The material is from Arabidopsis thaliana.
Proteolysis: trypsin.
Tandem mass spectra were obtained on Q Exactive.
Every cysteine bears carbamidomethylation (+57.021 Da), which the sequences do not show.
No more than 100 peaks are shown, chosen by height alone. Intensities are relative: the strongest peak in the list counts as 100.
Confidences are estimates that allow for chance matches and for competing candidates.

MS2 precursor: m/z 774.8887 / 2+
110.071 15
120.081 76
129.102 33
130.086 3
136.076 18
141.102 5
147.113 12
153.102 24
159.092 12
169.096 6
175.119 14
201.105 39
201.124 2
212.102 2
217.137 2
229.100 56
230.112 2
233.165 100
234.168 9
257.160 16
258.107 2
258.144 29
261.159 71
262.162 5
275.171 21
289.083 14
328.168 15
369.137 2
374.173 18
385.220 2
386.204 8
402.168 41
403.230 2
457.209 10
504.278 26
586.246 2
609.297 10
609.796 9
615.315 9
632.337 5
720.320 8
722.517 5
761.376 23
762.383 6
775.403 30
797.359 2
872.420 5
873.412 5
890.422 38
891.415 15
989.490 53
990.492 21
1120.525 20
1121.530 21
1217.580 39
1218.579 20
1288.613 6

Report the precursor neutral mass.
Applying (m/z − 1.00728) × 2 yields 1547.763 Da.

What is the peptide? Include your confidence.
FLAPMVEEQTQQK (99%)

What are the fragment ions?
immonium F 120.08, y1-H2O 129.10, y1-NH3 130.09, internal-AP-CO 141.10, y1 147.11, internal-AP 169.10, internal-PM-CO 201.11, internal-QT-H2O 212.10, internal-PM 229.10, internal-QT 230.11, a2 233.17, a2 iso1 234.17, y2-H2O 257.16, internal-EQ 258.11, y2-NH3 258.14, b2 261.16, b2 iso1 262.16, y2 275.17, internal-PMV 328.17, y3-H2O 385.22, y3-NH3 386.20, y3 403.23, internal-PMVE 457.21, y4 504.28, y10 2+ 609.30, y10 2+ iso1 609.80, y5-NH3 615.32, y5 632.34, y6 761.38, y6 iso1 762.38, y7-H2O 872.42, y7 890.42, y8 989.49, y8 iso1 990.49, y9 1120.53, y9 iso1 1121.53, y10 1217.58, y10 iso1 1218.58, y11 1288.61